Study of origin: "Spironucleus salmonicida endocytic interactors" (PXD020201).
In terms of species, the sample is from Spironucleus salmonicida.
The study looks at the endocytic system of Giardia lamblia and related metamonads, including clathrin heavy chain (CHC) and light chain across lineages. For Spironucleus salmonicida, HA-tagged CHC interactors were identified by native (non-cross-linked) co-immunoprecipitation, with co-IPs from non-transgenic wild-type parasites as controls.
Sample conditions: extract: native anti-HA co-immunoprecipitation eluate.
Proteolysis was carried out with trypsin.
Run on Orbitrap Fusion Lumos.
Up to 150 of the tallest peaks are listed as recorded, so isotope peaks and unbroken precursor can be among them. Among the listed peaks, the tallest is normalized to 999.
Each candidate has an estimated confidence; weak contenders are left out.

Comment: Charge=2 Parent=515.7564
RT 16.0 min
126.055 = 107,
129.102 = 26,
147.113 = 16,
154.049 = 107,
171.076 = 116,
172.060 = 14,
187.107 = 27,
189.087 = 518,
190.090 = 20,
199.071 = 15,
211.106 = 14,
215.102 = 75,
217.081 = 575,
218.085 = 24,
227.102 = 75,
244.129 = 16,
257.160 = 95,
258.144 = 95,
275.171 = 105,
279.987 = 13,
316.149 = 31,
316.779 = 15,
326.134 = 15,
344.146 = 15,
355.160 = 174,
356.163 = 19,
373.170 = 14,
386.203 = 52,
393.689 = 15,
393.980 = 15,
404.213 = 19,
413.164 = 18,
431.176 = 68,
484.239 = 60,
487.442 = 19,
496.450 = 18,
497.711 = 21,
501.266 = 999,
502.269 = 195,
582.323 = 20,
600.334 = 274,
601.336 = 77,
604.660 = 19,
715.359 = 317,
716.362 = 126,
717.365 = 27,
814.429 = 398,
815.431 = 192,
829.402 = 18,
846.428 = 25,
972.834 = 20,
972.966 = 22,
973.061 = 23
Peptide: SEVDVPEQK (confident)
Error: +0.4 ppm | Cleavages seen: 7 of 8 | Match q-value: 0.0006 | Measured neutral mass: 1029.498 Da
Ions assigned: 501.27 y4, 217.08 b2, 189.09 a2, 814.43 y7, 715.36 y6, 600.33 y5, 502.27 y4 iso1, 815.43 y7 iso1, 355.16 int(PEQ), 716.36 y6 iso1, 275.17 y2, 257.16 y2-H2O, 258.14 y2-NH3, 601.34 y5 iso1, 227.10 int(PE), 215.10 int(VD), 431.18 b4, 484.24 y4-NH3, 386.20 y3-H2O, 316.15 b3, 187.11 int(VD-CO), 717.37 y6 iso2, 129.10 y1-H2O, 218.09 b2 iso1, 582.32 y5-H2O, 190.09 a2 iso1, 404.21 y3, 356.16 int(PEQ) iso1, 413.16 b4-H2O, 147.11 y1, 344.15 int(EVD), 326.13 int(EVD-H2O), 199.07 b2-H2O